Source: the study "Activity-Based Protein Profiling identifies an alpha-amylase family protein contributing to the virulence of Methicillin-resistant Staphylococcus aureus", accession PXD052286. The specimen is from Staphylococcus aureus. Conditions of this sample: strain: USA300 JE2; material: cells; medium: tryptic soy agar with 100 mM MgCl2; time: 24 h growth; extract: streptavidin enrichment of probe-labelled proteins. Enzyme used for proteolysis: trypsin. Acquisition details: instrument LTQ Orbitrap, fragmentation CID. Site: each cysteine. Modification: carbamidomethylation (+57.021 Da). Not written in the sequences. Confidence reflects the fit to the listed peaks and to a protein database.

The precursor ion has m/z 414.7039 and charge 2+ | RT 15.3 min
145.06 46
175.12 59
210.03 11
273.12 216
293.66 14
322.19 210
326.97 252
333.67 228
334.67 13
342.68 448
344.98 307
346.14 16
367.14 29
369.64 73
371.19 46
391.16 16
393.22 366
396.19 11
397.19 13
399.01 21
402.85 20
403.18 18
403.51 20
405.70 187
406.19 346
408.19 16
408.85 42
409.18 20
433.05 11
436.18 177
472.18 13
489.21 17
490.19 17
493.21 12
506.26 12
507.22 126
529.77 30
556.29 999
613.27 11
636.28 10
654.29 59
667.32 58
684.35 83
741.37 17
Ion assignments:
175.12	y1
322.19	y2
393.22	y3
556.29	y4
684.35	y5
342.68	y5++
741.37	y6
371.19	y6++
145.06	b2
273.12	b3
436.18	b4
507.22	b5
654.29	b6
667.32	y5-NH3
489.21	b5-H2O
490.19	b5-NH3
636.28	b6-H2O
408.19	a4
405.70	precursor-H2O++
406.19	precursor-NH3++
Best match: SGQYAFR (99%)
Formula: C37H53N11O11
Calculated mass: 827.3926 Da
Share of listed intensity explained: 74%
Bonds covered: 6 of 6
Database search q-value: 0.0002
Protein match: Large ribosomal subunit protein bL20 (rplT, P66107)
Location: 42-48
Species: Staphylococcus aureus
Neutral mass: 827.393 Da
Order not fixed by the main ion series: none